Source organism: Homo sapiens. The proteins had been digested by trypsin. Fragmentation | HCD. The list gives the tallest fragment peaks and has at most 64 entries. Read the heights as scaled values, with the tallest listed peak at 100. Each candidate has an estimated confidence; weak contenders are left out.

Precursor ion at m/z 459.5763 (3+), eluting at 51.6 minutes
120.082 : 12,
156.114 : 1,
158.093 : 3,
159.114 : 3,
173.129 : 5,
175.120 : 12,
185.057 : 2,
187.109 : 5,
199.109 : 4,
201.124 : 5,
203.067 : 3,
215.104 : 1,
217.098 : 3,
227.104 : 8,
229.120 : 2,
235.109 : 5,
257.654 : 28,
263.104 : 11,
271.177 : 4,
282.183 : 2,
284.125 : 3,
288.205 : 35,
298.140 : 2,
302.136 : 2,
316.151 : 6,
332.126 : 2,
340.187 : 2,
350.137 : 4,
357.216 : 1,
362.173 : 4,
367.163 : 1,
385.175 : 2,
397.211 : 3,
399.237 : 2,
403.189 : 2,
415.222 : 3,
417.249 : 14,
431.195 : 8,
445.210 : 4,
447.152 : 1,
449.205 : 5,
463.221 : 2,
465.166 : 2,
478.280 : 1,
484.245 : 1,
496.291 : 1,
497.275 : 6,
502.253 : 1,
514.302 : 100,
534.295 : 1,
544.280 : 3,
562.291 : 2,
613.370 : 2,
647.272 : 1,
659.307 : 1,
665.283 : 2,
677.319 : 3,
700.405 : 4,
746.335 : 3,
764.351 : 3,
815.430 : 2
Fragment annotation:
mz,ion
175.120,y1 +R
288.205,y2 +L
417.249,y3 +E
514.302,y4 +P
257.654,y4^2
613.370,y5 +V
700.405,y6 +S
815.430,y7 +D
263.104,b2 +FN[+0.9840]
362.173,b3 +V
449.205,b4 +S
562.291,b5 +L
677.319,b6 +D
764.351,b7 +S
158.093,y1-NH3
271.177,y2-NH3
399.237,y3-H2O
496.291,y4-H2O
497.275,y4-NH3
431.195,b4-H2O
544.280,b5-H2O
659.307,b6-H2O
746.335,b7-H2O
235.109,a2
534.295,a5
159.114,internal-VS-CO
173.129,internal-SL-CO
185.057,internal-DS-H2O
187.109,internal-VS
199.109,internal-PE-CO
201.124,internal-SL
203.067,internal-DS
215.104,internal-N[+0.9840]V
227.104,internal-PE
229.120,internal-LD
284.125,internal-N[+0.9840]VS-H2O
298.140,internal-SLD-H2O
302.136,internal-N[+0.9840]VS
316.151,internal-SLD
340.187,internal-PEL
415.222,internal-N[+0.9840]VSL
120.082,imm F
Candidate: FN[+0.9840]VSLDSVPELR
How sure: 99%
PTMs: deamidation on N2
Chemical formula: C61H97N15O21
Intensity explained: 90%
Backbone bonds with an ion: 10 of 11
Protein: N-acylethanolamine-hydrolyzing acid amidase (NAAA, Q02083)
Protein positions: 36-47
Order not shown by the fragments: F1-N2